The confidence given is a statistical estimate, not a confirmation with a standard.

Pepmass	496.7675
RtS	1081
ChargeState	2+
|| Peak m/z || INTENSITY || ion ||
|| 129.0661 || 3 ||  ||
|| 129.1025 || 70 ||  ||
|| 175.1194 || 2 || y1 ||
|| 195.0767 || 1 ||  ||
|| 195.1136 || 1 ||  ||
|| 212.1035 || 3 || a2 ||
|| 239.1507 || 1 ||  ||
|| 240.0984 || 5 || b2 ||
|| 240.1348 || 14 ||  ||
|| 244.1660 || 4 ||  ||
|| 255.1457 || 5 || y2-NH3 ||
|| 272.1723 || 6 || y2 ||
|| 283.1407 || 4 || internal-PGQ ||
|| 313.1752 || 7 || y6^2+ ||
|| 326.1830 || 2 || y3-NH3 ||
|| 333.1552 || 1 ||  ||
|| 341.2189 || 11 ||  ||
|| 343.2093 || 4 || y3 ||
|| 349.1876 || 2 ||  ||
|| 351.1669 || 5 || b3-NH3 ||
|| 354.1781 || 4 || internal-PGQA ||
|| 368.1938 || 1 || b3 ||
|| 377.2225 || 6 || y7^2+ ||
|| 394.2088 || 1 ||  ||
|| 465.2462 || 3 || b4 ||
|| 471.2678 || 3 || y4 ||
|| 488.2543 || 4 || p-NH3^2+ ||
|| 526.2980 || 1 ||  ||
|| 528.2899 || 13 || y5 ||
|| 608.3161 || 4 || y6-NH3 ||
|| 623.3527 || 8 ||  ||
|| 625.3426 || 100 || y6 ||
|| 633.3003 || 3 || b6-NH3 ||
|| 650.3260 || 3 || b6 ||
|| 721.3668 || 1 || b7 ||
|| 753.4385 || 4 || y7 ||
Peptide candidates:
- (pyro)-QQKPGQAPR: 0.99
Modified residues: cyclisation to pyroglutamate on the N-terminus
Molecular formula: C42H69N15O13
Calculated mass: 991.5199 Da
Precursor mass error: +0.5 ppm
Precursor neutral mass: 991.520 Da

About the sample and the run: Sample source (organism): Homo sapiens. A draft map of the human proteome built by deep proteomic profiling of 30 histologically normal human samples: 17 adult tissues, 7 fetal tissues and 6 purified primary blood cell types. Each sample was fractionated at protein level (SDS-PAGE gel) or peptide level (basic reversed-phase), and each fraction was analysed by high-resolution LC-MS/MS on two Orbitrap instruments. Conditions of this sample: clinical group: histologically normal; time: fetal; material: gut; extract: basic reversed-phase peptide fractionation; method: basic reversed-phase fractionation, LTQ Orbitrap Elite; fraction: 01. Fragmentation = HCD.